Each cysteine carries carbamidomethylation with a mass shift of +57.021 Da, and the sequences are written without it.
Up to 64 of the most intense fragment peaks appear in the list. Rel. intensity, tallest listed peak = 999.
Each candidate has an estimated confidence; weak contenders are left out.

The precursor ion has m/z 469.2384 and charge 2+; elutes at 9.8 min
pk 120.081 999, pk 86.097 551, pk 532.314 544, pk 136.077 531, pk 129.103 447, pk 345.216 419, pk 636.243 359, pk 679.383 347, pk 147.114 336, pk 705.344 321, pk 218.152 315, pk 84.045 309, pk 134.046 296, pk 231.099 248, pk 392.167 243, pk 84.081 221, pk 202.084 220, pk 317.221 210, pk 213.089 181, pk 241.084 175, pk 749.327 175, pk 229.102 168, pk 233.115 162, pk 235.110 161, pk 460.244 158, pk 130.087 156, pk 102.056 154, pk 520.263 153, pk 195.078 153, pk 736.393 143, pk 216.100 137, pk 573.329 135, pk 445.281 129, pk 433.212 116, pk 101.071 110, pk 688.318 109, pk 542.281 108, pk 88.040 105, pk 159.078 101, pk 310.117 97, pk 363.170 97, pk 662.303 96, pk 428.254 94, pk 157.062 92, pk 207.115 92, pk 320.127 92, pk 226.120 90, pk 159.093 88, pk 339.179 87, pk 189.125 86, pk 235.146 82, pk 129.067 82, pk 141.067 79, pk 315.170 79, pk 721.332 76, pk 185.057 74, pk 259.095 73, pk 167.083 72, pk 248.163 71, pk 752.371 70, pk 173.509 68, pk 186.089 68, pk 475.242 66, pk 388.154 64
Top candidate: SNYIDPTK (98%)
Modifications: none
Mass error: +7.4 ppm
Backbone bonds with an ion: 6 of 7
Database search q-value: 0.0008
Protein match: Protein PET10 (PET10, P36139)
Species: Saccharomyces cerevisiae
Precursor neutral mass: 936.462 Da
Residues whose order the peaks leave open: S1-N2
Peak assignments: imm. K-NH3 84.08, imm. L/I 86.10, imm. D 88.04, y1-H2O 129.10, y1-NH3 130.09, imm. Y 136.08, y1 147.11, b2-NH3 185.06, b2 202.08, y2 248.16, y3 345.22, y4 460.24, y5 573.33, y6 736.39
Probable second peptide in the scan: EEFSQVAK (2+, m/z 469.23): y2 218.15, b2 259.10, y3 317.22, y4 445.28, y5 532.31, y6 679.38

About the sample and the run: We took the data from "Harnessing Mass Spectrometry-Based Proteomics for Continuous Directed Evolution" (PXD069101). Source species: Saccharomyces cerevisiae. Sample conditions: method: nano C18 LC, Orbitrap Fusion DDA, label-free. Cleaved with trypsin. Fragmentation mode: HCD.